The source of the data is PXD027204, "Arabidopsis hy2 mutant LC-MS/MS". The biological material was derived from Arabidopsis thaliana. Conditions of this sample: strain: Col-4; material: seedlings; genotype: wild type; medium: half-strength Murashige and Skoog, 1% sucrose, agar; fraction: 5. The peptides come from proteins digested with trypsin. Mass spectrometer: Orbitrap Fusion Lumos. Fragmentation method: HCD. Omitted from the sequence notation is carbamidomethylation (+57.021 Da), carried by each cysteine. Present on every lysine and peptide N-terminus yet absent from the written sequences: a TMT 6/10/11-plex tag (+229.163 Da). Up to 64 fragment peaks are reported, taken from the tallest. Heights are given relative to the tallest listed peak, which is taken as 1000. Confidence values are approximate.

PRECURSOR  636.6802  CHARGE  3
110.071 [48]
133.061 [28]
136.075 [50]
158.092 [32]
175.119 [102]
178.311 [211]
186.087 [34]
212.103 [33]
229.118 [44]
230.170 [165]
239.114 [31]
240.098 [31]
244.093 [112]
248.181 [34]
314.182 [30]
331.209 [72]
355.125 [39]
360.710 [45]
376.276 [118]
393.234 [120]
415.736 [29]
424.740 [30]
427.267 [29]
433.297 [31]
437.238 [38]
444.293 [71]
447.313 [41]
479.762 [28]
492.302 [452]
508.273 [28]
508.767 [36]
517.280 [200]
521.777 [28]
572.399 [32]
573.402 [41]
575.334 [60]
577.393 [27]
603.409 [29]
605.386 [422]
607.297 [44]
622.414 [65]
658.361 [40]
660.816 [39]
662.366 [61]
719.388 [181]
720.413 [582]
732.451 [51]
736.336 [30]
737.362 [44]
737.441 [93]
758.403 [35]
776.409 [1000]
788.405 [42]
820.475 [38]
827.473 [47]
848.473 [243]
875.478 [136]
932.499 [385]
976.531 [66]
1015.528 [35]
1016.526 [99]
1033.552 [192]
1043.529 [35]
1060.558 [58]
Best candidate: YVLDQQGVGGSMIGVR
Conf.: confident
Close rivals: none
Mods: only the fixed ones; Formula: C80[13C]4H139N22[15N]O25S; Calculated mass: 1907.0138 Da; Precursor error: +2.6 ppm; Explained intensity: 74%; Bonds covered: 14 of 15; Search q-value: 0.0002
Identified fragments:
y1 175.119
y3 331.209
y4 444.293
y5 575.334
y6 662.366
y7 719.388
y8 776.409
y9 875.478
y10 932.499
y11 1060.558
y15²⁺ 758.403
b1 393.234
b2 492.302
b3 605.386
b4 720.413
b5 848.473
b6 976.531
b7 1033.552
y1-NH3 158.092
y3-NH3 314.182
y4-NH3 427.267
y11-NH3 1043.529
y11-H2O²⁺ 521.777
b7-NH3 1016.526
a3 577.393
a5 820.475
QG internal 186.087
LD internal 229.118
DQ internal 244.093
Imm-Y 136.075
whole tag 230.170